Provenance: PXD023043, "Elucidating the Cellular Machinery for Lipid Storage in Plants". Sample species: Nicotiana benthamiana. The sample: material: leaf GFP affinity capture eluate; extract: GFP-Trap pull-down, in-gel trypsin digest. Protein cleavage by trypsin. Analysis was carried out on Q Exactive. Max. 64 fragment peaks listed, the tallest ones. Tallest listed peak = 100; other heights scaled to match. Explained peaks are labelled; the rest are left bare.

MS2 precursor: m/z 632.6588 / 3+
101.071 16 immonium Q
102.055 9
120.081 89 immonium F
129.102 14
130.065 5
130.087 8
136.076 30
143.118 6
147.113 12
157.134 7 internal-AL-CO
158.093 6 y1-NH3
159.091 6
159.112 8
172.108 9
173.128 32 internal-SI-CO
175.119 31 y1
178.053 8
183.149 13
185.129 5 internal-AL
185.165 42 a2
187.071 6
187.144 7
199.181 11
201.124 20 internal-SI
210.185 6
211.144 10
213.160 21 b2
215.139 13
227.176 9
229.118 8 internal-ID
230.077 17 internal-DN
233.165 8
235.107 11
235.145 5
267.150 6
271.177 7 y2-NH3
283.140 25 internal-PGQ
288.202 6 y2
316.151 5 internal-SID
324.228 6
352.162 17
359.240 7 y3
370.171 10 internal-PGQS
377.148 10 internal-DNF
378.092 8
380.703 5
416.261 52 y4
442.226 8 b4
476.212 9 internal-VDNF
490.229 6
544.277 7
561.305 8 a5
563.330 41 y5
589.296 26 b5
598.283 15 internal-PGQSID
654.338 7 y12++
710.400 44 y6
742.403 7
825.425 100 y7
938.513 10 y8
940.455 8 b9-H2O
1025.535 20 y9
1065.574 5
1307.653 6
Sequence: IVDNFPGQSIDFFGALR (99%)
Modifications: none
Mass error: -1.7 ppm
Matched intensity: 71%
Cleavages seen: 12 of 16